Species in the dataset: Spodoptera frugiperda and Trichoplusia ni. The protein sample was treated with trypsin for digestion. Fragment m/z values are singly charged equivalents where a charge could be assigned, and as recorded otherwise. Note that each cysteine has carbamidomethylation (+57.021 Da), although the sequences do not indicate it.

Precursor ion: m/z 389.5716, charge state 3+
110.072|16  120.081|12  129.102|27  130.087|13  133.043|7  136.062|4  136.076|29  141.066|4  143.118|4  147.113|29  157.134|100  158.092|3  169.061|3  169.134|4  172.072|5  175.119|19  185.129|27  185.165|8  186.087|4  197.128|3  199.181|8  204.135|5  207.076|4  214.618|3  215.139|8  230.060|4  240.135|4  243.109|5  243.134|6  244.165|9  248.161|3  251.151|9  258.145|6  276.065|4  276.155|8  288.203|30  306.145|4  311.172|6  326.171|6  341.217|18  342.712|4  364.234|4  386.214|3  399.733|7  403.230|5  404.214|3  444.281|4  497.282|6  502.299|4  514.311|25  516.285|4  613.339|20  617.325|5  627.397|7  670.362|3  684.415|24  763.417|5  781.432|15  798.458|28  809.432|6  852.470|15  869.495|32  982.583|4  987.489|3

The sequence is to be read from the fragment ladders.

Taking the precursor at m/z 389.5716 with its charge of 3+, we get a neutral mass of 1165.693 Da.

The y-ion series, read from the C-terminus, with a start of 19.018 (water plus a proton):
y1 147.113: +128.095 = K
y2 244.165: +97.052 = P
y4 514.311: +270.146 = perhaps N + R (order unknown)
y5 627.397: +113.086 = L/I
y6 684.415: +57.018 = G
y7 798.458: +114.043 = N
y8 869.495: +71.037 = A
y9 982.583: +113.088 = L/I
Last y ion to MH+: 184.12 = perhaps A + L/I (order unknown)

From these steps alone: (184.12 Da)LANGL(270.146 Da)PK. I and L are not distinguished.

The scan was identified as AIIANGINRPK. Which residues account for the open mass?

AI accounts for the 184.12 gap (calc. 184.121).
NR accounts for the 270.146 gap (calc. 270.144).
The whole peptide comes to 1165.693 Da, against 1165.693 measured.

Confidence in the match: 0.99
Labelled peaks:
  147.113 y1
  244.165 y2
  514.311 y4
  627.397 y5
  684.415 y6
  342.712 y6 2+
  798.458 y7
  399.733 y7 2+
  869.495 y8
  982.583 y9
  185.129 b2
  129.102 y1-H2O
  130.087 y1-NH3
  497.282 y4-NH3
  781.432 y7-NH3
  852.470 y8-NH3
  157.134 a2
  158.092 int(AN-CO)
  172.072 int(NG)
  186.087 int(AN)
  243.109 int(ANG)